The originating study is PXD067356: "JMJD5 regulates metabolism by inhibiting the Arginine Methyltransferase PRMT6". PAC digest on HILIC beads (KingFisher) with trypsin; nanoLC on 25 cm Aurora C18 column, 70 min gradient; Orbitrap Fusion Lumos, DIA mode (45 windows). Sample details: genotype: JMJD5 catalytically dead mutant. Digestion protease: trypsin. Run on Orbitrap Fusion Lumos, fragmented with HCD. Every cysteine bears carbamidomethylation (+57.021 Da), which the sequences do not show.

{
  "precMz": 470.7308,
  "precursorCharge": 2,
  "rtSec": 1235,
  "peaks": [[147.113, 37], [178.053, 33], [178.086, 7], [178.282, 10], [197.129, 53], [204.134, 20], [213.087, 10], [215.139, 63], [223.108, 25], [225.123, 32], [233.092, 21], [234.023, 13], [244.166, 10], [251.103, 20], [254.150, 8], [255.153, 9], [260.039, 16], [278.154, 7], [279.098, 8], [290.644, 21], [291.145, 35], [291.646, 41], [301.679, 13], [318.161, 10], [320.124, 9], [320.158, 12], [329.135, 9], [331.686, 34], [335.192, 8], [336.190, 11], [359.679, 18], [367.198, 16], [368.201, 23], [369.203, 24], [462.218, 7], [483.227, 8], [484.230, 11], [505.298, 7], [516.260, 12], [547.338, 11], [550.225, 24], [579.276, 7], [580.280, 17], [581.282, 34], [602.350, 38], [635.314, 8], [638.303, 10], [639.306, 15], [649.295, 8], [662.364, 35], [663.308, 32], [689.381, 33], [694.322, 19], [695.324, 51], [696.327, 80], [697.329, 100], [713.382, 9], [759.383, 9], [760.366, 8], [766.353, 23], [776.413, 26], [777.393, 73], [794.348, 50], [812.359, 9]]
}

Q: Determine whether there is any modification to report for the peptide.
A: No reportable modification.

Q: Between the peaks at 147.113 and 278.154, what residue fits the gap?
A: The spacing of 131.041 matches methionine (M), whose residue mass is 131.040.

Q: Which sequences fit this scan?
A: YDDRLMK (almost certain)

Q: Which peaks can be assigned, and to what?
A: 147.113: y1; 251.103: a2; 278.154: y2; 279.098: b2; 331.686: y5++; 462.218: precursor-NH3++; 516.260: int. DRLM; 547.338: y4; 550.225: b4; 635.314: a5; 662.364: y5; 663.308: b5; 759.383: y6-H2O; 760.366: y6-NH3; 766.353: a6; 777.393: y6; 794.348: b6